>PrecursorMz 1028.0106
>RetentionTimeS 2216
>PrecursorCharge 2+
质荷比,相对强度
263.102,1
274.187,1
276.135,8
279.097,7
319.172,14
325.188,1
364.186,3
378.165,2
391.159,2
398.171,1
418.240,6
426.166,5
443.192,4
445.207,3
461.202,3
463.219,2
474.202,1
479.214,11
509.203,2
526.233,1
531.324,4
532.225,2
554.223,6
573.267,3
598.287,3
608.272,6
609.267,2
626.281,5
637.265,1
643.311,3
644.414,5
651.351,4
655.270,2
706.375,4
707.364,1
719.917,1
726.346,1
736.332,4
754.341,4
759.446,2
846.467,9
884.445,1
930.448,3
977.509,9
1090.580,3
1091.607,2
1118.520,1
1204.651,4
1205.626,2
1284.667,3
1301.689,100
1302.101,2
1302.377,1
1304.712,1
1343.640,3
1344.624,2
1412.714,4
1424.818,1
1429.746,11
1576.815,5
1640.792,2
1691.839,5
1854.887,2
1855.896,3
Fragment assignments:
ion	m/z
y3	319.172
y4	418.240
y5	531.324
y6	644.414
y8	846.467
y9	977.509
y12	1301.689
y12(2+)	651.351
y13	1429.746
y14	1576.815
y15	1691.839
y16	1854.887
b3	364.186
b4	479.214
b5	626.281
b6	754.341
y12-NH3	1284.667
y13-NH3	1412.714
y13-H2O(2+)	706.375
b4-H2O	461.202
b5-H2O	608.272
b6-H2O	736.332
a5	598.287
a6	726.346
int. DF	263.102
int. FQ	276.135
int. YD	279.097
int. PNL	325.188
int. VYD	378.165
int. DFQ	391.159
int. YDF	426.166
int. YDFQ	554.223
y16 iso1	1855.896
Rank 1: TVYDFQPNLMSDLLVSGR
Match confidence: near certain, 99%
Other candidates: none in contention
Mods: none
Theoretical neutral mass: 2054.0143 Da
Precursor mass error: -3.7 ppm
Share of listed intensity explained: 81%
Bonds covered: 11 of 17
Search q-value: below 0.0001
Taxon: Myxococcus xanthus
Measured neutral mass: 2054.007 Da

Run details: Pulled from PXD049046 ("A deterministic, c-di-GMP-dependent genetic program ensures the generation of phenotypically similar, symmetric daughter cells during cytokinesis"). Source organism: Myxococcus xanthus. The study asks how the diguanylate cyclase DmxA is recruited to the cell division site in Myxococcus xanthus and how its cytokinesis-timed c-di-GMP burst yields phenotypically similar daughter cells. Proximity labelling with miniTurbo-tagged baits (DmxA, FtsK) versus an sfGFP-miniTurbo control was used in cephalexin-treated cells to find divisome partners. Conditions of this sample: material: cells; treatment: biotin 100 µM and cephalexin 35 µg/ml; time: 4 h; medium: 1% CTT liquid medium; extract: streptavidin enrichment of biotinylated proteins, on-bead tryptic digest. Proteins were cut into peptides with trypsin. Instrument: Orbitrap Exploris 480 (fragmentation by HCD).